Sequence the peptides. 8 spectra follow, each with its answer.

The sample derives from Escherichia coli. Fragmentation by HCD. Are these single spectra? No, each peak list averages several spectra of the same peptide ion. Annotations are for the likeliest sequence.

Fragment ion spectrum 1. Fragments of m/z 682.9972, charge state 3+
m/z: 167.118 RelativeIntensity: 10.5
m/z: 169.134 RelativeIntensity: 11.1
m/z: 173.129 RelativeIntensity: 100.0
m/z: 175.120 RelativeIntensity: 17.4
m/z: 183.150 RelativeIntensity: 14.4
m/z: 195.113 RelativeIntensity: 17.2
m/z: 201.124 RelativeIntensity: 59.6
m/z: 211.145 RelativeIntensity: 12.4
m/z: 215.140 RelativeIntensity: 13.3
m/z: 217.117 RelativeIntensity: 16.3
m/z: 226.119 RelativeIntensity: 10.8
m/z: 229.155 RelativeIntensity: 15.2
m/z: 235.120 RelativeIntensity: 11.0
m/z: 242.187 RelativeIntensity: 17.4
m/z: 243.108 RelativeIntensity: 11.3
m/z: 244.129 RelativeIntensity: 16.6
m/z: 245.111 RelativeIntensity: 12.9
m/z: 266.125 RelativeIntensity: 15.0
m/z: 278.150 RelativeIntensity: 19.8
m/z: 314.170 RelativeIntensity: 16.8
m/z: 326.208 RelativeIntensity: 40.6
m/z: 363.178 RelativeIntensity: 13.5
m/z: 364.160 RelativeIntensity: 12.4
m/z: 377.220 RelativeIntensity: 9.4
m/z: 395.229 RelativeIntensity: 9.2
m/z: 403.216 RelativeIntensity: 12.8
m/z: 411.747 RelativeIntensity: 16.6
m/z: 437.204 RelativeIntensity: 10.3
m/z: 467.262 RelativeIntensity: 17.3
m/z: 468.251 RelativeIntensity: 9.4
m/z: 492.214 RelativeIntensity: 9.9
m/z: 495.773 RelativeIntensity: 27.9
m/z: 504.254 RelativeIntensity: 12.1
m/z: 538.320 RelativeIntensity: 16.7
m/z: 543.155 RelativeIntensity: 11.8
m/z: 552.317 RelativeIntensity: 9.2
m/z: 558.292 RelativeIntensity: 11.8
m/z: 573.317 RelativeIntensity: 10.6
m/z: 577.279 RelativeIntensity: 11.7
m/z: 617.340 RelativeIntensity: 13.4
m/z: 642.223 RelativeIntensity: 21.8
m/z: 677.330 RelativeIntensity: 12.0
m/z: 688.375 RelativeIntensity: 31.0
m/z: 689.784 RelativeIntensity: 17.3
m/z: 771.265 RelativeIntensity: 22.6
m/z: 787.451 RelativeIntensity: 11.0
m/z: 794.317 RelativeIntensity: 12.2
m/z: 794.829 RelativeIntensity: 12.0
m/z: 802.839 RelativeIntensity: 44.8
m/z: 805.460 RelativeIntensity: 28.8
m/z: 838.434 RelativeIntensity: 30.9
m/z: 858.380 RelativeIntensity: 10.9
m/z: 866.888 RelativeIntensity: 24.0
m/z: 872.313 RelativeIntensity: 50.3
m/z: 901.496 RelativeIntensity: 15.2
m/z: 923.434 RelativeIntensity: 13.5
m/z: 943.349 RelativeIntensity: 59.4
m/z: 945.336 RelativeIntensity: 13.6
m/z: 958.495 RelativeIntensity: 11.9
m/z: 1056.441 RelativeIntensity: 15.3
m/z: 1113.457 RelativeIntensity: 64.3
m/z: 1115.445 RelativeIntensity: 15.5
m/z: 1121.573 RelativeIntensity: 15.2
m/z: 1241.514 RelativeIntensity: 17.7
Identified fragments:
175.120,y1 +R
201.124,b2 +SL
805.460,b7
467.262,b8++ +Q
495.773,b9++ +G
552.317,b10++ +L
794.829,y13-NH3++
858.380,y14-H2O++
787.451,b7-H2O
173.129,a2
677.330,precursor-NH3+++
364.160,internal PEH
492.214,internal PEHQ
Potential peptides:
* SLLKPEHQGLATEVM[Oxidation]C[Cysteinyl]R, fairly high

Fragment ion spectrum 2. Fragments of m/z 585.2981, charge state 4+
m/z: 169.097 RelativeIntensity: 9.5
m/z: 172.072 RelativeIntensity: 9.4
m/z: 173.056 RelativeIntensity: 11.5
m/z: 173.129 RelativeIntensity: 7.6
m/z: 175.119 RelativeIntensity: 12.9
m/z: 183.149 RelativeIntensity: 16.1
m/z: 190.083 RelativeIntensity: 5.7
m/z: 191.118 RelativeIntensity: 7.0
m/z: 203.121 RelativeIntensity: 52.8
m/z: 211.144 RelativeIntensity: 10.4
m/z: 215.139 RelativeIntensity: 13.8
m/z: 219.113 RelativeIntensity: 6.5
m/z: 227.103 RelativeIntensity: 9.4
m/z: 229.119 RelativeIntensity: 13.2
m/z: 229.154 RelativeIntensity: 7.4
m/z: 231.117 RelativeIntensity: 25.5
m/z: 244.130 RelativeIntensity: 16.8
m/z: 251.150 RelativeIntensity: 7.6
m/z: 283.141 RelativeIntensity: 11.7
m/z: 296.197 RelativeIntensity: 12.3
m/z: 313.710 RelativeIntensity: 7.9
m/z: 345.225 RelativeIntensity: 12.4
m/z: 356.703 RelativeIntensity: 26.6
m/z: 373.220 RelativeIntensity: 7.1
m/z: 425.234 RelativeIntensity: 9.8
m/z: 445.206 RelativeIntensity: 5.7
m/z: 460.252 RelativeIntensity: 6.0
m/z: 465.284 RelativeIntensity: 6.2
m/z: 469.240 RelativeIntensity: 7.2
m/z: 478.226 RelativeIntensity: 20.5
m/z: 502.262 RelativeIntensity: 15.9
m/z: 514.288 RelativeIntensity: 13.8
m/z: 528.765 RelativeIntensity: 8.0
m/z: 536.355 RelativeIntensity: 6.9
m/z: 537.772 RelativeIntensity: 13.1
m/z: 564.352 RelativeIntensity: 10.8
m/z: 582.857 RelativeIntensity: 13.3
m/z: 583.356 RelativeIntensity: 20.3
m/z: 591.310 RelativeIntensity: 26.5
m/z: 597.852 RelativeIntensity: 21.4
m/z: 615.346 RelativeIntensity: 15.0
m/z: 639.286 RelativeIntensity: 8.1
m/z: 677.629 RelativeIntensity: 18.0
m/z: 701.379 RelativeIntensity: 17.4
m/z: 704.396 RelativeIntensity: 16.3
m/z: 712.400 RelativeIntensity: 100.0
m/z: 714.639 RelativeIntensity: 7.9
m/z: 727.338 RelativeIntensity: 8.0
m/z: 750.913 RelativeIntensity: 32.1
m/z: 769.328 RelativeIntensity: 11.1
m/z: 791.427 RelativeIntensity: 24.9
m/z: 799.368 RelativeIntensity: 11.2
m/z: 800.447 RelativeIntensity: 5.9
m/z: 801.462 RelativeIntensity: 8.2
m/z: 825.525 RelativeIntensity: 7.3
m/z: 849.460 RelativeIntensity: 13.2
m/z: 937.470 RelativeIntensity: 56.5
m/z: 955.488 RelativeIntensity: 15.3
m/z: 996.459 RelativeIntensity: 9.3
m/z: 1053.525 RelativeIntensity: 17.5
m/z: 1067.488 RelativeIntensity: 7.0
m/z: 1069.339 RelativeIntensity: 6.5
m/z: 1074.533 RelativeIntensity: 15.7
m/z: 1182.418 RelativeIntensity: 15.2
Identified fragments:
175.119,y1 +R
478.226,y4 +SSE
591.310,y5 +I
704.396,y6 +L
791.427,y7 +S
1053.525,y9 +DF
229.119,b2 +VE
Potential peptides:
* VEAVNMDERKIDFSLISSER, fairly high

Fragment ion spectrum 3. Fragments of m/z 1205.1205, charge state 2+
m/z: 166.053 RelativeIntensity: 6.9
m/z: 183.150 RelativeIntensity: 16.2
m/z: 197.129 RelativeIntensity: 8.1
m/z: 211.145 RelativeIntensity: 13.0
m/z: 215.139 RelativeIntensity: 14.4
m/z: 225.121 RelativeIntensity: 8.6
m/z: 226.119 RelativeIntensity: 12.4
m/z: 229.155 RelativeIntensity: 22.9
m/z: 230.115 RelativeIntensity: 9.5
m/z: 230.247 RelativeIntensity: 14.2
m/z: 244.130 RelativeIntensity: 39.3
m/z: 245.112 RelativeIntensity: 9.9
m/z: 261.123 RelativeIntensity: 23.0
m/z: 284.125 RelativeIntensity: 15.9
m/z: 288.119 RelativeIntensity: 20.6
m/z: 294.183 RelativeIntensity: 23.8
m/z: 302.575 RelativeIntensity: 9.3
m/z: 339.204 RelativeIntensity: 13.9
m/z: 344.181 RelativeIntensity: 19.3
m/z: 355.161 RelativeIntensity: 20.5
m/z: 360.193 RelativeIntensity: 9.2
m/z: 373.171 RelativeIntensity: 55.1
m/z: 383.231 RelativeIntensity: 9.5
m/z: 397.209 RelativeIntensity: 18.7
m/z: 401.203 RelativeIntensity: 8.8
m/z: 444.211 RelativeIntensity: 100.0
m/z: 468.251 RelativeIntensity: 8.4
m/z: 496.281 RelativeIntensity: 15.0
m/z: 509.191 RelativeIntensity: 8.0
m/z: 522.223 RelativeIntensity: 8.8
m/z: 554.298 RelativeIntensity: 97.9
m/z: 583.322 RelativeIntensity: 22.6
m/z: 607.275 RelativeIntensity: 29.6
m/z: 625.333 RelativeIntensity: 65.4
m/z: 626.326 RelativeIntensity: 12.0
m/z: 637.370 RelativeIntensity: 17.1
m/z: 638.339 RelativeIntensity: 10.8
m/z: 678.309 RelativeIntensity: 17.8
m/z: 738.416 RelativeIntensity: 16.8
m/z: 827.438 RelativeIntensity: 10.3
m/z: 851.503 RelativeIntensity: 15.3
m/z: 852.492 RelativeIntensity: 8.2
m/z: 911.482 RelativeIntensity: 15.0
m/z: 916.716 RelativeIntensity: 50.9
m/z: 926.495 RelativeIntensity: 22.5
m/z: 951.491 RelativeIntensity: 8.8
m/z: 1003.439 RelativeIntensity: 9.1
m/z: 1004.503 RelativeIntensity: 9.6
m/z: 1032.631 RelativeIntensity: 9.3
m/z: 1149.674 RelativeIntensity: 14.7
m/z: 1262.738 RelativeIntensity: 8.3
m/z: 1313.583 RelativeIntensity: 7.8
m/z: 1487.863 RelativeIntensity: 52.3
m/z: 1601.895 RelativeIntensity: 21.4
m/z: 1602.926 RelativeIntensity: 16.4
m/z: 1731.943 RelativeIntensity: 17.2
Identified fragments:
294.183,y2 +FK
554.298,y4 +PY
625.333,y5 +A
738.416,y6 +L
851.503,y7 +L
1149.674,y10 +ANL
1262.738,y11 +I
1487.863,y13 +PQ
1601.895,y14 +N
215.139,b2 +IT
197.129,b2-H2O
1313.583,b12-H2O
339.204,internal PQI
637.370,internal PQIANL
626.326,y5 iso1
852.492,y7 iso1
Potential peptides:
* ITD[Carboxy]AYAENPQIANLLLAPYFK, high

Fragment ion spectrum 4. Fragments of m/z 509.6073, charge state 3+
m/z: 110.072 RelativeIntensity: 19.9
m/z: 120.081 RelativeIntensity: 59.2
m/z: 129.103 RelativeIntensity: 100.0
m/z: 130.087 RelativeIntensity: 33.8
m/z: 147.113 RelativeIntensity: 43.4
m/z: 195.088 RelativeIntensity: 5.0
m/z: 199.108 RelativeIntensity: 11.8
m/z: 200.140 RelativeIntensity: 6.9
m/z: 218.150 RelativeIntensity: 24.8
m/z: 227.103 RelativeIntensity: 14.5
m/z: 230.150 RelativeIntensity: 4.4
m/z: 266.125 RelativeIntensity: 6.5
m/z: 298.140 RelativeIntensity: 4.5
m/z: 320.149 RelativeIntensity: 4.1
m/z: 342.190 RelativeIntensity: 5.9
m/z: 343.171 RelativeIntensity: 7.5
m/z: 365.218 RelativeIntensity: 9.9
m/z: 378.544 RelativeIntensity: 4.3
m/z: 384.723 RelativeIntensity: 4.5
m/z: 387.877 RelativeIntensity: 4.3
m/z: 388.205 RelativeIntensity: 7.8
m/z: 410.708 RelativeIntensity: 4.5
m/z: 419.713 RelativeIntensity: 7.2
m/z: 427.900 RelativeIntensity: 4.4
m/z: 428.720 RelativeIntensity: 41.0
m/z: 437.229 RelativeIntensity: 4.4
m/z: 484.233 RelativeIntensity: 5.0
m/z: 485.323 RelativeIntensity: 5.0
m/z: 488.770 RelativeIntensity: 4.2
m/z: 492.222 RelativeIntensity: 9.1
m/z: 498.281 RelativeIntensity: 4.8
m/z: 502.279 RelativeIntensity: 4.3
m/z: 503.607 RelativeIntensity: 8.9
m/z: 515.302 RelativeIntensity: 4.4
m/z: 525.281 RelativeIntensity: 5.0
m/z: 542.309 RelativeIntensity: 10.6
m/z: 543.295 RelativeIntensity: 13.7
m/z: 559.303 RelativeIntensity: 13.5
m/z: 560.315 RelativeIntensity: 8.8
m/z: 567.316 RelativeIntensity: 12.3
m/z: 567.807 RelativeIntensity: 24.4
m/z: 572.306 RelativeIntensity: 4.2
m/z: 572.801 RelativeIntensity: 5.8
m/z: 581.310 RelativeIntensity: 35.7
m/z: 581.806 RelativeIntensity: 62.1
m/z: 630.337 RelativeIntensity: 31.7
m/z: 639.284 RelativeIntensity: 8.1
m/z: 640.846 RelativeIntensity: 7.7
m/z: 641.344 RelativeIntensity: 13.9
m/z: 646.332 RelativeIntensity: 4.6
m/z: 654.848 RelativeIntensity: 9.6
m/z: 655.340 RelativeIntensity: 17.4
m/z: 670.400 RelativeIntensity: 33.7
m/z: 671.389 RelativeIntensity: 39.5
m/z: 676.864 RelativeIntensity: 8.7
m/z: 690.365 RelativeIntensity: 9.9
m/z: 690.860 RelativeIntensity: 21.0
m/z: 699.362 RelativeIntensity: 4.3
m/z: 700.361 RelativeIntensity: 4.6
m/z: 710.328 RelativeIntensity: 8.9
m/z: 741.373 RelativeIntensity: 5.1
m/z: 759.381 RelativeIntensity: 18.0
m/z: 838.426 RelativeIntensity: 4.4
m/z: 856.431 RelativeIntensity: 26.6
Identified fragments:
147.113,y1 +K
218.150,y2 +A
365.218,y3 +F
502.279,y4 +H
559.303,y5 +G
630.337,y6 +A
759.381,y7 +E
856.431,y8 +P
428.720,y8++
343.171,b3 +AN[Deamidated]R
543.295,b5 +VT
671.389,b6 +K
384.723,b7++ +P
581.806,b11++
655.340,b12++ +F
690.860,b13++ +A
129.103,y1-H2O
130.087,y1-NH3
200.140,y2-H2O
741.373,y7-H2O
838.426,y8-H2O
419.713,y8-H2O++
525.281,b5-H2O
572.801,b11-H2O++
646.332,b12-H2O++
515.302,a5
503.607,precursor-H2O+++
195.088,internal GH
199.108,internal PE-CO
227.103,internal PE
230.150,internal TK
266.125,internal AGH
298.140,internal PEA
485.323,internal RVTK
492.222,internal PEAGH
639.284,internal PEAGHF
110.072,imm H
120.081,imm F
560.315,y5 iso1
Potential peptides:
* AN[Deamidated]RVTKPEAGHFAK, high

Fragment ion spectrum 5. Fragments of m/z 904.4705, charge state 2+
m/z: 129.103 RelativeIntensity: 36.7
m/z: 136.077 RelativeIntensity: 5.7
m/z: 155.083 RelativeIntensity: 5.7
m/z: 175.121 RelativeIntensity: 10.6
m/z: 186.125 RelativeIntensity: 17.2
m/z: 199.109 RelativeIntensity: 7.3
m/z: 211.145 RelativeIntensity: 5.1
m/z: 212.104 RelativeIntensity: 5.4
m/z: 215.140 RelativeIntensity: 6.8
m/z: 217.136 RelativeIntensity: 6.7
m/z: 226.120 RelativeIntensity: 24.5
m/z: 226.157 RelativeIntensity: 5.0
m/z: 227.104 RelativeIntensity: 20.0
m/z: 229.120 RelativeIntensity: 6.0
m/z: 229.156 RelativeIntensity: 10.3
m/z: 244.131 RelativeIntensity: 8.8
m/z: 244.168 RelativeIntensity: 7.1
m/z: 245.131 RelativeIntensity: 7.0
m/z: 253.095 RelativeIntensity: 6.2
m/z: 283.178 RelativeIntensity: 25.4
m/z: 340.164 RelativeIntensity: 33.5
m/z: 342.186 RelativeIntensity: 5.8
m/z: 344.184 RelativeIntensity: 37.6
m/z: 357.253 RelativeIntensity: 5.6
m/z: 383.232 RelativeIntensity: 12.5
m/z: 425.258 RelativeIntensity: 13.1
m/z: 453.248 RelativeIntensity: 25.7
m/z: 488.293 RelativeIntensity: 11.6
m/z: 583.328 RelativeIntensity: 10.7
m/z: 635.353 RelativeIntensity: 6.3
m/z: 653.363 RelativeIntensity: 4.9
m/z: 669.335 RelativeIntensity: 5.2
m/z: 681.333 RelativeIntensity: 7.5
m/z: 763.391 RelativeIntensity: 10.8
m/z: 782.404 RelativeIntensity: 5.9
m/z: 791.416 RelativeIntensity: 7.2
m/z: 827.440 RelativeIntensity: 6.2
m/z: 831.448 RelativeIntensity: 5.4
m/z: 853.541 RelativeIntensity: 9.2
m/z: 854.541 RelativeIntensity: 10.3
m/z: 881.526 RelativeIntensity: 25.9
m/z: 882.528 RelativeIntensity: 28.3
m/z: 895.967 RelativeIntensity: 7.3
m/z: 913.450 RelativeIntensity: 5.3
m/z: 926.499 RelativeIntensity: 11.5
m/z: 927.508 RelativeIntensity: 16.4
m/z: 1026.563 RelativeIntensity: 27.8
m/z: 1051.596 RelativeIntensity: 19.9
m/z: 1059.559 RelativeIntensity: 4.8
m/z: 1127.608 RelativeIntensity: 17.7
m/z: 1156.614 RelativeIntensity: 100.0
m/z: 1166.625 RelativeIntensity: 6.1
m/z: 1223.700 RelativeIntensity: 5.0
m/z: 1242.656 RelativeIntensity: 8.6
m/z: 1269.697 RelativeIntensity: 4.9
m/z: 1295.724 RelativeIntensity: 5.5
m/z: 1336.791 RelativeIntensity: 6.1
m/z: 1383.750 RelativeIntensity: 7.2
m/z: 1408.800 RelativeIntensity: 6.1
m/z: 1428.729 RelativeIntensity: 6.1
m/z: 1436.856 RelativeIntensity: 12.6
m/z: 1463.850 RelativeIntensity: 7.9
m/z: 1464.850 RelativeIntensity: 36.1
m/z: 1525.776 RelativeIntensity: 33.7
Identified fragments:
175.121,y1 +R
1026.563,y9
1127.608,y10 +T
1242.656,y11 +D
1428.729,y12 +W
1525.776,y13 +P
763.391,y13++
827.440,y14++ +K
155.083,b2 +PG
283.178,b3 +K
681.333,b6 +PWD
895.967,precursor-NH3++
Potential peptides:
* PGKPWDTPQLAAELER, fairly high

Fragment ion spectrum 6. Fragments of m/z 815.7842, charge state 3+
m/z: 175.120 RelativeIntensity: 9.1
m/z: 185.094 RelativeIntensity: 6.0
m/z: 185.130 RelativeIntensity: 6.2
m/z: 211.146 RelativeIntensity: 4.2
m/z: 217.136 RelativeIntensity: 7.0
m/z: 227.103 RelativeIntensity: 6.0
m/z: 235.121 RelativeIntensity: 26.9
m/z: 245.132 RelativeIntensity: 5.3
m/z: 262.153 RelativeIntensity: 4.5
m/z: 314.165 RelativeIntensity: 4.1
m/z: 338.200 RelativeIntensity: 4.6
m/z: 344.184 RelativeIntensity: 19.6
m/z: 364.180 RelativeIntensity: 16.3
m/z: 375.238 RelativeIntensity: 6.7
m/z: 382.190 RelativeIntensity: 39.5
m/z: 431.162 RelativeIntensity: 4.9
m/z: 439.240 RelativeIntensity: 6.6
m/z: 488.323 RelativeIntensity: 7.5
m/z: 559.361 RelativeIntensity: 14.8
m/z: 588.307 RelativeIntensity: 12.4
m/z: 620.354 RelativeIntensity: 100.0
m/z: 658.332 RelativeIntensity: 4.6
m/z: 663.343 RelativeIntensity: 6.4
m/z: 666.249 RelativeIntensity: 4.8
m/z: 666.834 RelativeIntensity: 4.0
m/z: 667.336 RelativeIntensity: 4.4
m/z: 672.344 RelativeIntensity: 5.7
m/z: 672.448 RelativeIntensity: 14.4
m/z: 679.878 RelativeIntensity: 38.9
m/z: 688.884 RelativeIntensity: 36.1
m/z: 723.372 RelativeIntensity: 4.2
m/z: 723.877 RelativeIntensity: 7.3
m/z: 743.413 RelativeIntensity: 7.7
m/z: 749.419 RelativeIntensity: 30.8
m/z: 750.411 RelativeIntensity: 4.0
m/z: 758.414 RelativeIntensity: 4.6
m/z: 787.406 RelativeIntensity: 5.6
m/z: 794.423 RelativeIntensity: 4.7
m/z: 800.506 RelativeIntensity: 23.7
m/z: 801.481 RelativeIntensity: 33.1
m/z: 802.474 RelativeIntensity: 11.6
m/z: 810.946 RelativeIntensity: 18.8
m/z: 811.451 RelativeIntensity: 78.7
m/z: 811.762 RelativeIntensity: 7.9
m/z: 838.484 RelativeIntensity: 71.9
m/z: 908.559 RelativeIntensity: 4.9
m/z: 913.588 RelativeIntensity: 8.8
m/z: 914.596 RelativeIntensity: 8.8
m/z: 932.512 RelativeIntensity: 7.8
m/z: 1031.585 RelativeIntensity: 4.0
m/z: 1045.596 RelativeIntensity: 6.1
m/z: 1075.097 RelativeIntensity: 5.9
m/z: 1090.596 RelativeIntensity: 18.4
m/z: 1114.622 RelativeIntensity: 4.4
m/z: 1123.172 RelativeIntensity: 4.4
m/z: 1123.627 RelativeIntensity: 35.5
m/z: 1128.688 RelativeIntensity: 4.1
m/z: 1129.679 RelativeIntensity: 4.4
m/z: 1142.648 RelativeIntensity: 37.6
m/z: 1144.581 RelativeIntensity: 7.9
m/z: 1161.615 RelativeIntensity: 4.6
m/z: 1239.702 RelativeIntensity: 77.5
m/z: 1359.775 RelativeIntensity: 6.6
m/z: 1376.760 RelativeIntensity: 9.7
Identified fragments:
175.120,y1 +R
262.153,y2 +S
375.238,y3 +I
488.323,y4 +I
559.361,y5 +A
672.448,y6 +L
800.506,y7 +Q
913.588,y8 +L
1128.688,y10 +NT
185.130,b2 +AI
344.184,internal LTE
914.596,y8 iso1
1129.679,y10 iso1
Potential peptides:
* AIPSM[Oxidation]DKSKLTENTLQLAIISR, high

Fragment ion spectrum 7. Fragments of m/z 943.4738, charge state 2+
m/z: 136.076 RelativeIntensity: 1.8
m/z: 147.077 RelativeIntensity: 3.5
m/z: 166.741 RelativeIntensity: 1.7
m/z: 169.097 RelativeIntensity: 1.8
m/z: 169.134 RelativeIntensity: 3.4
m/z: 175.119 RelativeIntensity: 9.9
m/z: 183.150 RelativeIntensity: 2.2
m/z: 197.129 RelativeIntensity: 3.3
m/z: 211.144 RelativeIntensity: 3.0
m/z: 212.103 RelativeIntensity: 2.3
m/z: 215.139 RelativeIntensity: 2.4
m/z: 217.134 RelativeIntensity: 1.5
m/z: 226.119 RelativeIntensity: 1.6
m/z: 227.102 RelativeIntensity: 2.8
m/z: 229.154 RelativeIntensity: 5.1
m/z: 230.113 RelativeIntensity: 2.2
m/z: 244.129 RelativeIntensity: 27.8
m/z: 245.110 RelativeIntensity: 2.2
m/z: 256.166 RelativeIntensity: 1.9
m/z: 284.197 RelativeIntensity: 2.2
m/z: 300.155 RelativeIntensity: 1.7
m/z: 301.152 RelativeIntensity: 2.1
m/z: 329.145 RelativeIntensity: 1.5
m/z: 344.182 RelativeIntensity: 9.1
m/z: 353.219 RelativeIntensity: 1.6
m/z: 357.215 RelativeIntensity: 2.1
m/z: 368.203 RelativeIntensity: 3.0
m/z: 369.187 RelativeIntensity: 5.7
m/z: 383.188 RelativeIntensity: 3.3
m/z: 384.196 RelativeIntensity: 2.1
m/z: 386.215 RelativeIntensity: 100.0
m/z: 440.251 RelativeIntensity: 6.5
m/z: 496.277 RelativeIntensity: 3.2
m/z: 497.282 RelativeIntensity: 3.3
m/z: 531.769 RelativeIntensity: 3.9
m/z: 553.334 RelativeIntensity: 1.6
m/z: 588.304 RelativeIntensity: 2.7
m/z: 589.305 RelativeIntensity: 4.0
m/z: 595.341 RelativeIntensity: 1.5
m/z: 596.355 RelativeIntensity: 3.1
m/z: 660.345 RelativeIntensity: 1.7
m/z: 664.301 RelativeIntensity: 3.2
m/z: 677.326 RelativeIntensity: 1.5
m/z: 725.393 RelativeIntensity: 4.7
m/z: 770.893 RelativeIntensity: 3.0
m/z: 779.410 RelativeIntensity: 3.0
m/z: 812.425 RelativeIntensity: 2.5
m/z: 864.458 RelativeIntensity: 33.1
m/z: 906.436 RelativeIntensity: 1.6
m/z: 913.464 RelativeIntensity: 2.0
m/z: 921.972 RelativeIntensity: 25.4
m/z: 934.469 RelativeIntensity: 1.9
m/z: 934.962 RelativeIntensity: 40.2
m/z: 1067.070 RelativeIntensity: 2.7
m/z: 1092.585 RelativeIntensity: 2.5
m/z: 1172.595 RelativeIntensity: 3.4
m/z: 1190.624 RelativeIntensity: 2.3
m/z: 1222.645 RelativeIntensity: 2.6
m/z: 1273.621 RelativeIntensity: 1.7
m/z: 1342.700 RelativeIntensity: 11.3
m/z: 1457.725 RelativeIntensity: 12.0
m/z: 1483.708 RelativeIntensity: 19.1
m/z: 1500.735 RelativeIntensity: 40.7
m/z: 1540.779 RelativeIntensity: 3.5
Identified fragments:
175.119,y1 +R
386.215,y3 +PN
664.301,y5 +YD
906.436,y7 +LE
1222.645,b11
1500.735,b13 +YD
368.203,y3-H2O
369.187,y3-NH3
1483.708,b13-NH3
934.469,precursor-H2O++
934.962,precursor-NH3++
169.097,internal PA
183.150,internal IP-CO
211.144,internal IP
212.103,internal PN
496.277,internal PAVVE
136.076,imm Y
Potential peptides:
* DGIPAVVER[Carbamyl]LEYDPNR, fairly high

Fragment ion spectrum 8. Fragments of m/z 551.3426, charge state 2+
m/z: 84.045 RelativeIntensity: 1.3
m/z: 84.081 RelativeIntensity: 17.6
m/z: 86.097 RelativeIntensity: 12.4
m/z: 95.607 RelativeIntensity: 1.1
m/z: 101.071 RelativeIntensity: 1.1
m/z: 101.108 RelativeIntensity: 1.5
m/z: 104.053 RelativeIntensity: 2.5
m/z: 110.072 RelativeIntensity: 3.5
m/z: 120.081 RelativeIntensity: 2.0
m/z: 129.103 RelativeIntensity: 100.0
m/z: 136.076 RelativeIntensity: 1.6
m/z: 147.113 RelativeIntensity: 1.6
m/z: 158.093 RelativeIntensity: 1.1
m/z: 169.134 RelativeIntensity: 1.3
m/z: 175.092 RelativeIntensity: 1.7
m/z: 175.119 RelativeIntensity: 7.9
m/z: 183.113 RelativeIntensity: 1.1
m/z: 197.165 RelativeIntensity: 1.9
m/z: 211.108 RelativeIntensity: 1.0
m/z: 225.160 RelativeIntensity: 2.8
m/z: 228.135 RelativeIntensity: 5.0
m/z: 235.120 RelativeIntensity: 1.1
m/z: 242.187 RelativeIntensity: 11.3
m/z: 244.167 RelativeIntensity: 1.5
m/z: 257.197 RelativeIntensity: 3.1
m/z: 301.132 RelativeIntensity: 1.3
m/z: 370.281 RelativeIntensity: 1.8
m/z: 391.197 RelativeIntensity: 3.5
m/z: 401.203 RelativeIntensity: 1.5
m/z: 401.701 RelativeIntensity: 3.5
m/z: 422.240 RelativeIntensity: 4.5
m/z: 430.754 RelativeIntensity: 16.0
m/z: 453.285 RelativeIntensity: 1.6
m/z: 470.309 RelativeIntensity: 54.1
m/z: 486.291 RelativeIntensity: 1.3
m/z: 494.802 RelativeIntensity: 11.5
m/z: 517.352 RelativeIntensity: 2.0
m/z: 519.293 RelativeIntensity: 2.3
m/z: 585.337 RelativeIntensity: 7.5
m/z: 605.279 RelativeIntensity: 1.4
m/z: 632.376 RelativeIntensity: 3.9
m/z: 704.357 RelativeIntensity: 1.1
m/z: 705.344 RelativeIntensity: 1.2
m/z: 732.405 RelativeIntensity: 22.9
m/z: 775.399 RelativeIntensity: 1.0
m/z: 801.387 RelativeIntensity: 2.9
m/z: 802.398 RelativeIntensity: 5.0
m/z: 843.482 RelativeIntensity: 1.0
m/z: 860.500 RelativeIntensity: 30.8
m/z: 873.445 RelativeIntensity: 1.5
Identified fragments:
175.119,y1 +R
470.309,y4 +PVV
585.337,y5 +D
732.405,y6 +F
860.500,y7 +K
430.754,y7++
494.802,y8++ +K
242.187,b2 +LK
370.281,b3 +K
517.352,b4 +F
632.376,b5 +D
158.093,y1-NH3
453.285,y4-NH3
422.240,y7-NH3++
486.291,y8-NH3++
225.160,b2-NH3
257.197,internal KK
391.197,internal KFD
519.293,internal KKFD
84.081,imm K-NH3
86.097,imm L/I
101.108,imm K
120.081,imm F
Potential peptides:
* LKKFDPVVR, high